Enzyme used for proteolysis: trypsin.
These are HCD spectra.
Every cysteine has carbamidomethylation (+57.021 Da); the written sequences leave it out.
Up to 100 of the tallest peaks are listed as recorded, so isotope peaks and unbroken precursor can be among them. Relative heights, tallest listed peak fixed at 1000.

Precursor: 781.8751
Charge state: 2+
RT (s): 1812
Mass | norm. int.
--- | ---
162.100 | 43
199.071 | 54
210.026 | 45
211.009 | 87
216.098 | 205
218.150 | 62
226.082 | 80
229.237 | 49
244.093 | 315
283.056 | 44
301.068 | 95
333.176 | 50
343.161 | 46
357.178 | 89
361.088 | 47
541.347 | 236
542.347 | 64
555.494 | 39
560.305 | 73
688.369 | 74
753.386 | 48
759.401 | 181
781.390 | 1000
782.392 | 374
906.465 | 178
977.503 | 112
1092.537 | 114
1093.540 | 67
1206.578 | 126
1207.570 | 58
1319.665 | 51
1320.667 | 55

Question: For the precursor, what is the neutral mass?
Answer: First m/z − 1.00728, then × 2: 1561.736 Da.

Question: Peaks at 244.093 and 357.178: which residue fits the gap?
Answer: It works out to 113.085, which fits leucine or isoleucine (L/I) (residue mass 113.084).

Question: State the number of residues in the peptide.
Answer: 14 residues long.

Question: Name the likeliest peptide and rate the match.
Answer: NELNDAFAQNLDAK
Confidence: 99%

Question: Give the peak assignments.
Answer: 218.15 -> y2, 333.18 -> y3, 560.31 -> y5, 688.37 -> y6, 759.40 -> y7, 906.47 -> y8, 977.50 -> y9, 1092.54 -> y10, 1206.58 -> y11, 1319.67 -> y12, 244.09 -> b2, 357.18 -> b3, 226.08 -> b2-H2O, 216.10 -> a2, 343.16 -> LND internal, 1093.54 -> y10 13C, 1320.67 -> y12 13C

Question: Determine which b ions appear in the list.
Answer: b2 and b3.